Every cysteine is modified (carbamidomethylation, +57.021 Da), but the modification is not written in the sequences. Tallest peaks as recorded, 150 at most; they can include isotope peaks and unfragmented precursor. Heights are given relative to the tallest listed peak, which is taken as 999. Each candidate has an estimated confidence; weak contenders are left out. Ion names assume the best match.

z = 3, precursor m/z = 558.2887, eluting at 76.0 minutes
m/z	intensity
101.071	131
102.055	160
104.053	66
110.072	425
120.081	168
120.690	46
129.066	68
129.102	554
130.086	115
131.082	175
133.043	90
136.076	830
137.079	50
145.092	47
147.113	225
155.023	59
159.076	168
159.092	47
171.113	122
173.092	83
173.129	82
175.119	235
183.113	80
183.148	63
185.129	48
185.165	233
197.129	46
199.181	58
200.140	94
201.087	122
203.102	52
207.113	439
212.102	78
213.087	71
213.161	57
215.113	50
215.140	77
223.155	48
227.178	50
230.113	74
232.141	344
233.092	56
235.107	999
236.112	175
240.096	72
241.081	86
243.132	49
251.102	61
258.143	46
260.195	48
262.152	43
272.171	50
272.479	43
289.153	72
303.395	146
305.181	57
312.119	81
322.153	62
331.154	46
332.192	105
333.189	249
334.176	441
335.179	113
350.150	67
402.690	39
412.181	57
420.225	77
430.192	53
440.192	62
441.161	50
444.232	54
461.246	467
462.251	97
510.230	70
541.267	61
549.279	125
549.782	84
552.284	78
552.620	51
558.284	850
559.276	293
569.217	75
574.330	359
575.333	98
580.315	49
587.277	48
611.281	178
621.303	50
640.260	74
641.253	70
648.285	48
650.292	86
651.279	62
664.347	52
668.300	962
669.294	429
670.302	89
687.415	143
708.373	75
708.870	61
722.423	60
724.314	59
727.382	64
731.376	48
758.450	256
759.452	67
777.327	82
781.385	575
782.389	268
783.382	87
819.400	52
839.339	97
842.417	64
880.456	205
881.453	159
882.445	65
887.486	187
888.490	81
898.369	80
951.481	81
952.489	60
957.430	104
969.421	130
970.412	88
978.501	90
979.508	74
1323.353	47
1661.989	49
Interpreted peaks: y1 (175.119), y2 (262.152), y3 (333.189), y4 (461.246), y5 (574.330), y6 (687.415), y7 (758.450), y8 (887.486), y13^2+ (708.373), y12-NH3^2+ (664.347), b2-H2O (240.096), b2-NH3 (241.081), b3-NH3 (312.119), b4-NH3 (441.161), b5-H2O (569.217), b6-H2O (640.260), b8-NH3 (898.369), b9-NH3 (969.421), b10-H2O^2+ (541.267), a1 (101.071), a2 (230.113), precursor-H2O^3+ (552.284), precursor^3+ (558.284), imm. E (102.055), y4 M+1 (462.251), precursor-H2O^3+ M+1 (552.620), y5 M+1 (575.333), y13^2+ M+1 (708.870), y7 M+1 (759.452), y8 M+1 (888.490)
Ranking:
1. QEAEEAKEALLQASR (very strong, 99%)
PTMs: none
Elemental formula: C69H117N21O27
Precursor error: +0.9 ppm
Matched intensity: 25%
Backbone bonds with an ion: 9 of 14
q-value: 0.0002
Protein match: Moesin (MSN, P26038)
Observed mass: 1671.844 Da

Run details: The sample material stems from Homo sapiens. Non-targeted proteomics of post-mortem brain tissue from Parkinson's disease patients with a GBA1 mutation, idiopathic Parkinson's disease patients and matched controls. The study asks how protein levels and pathways differ between these groups across five brain regions. Sample conditions: material: brain tissue; clinical group: idiopathic Parkinson's disease. The enzyme used for digestion was trypsin. Setup: Q Exactive HF, HCD.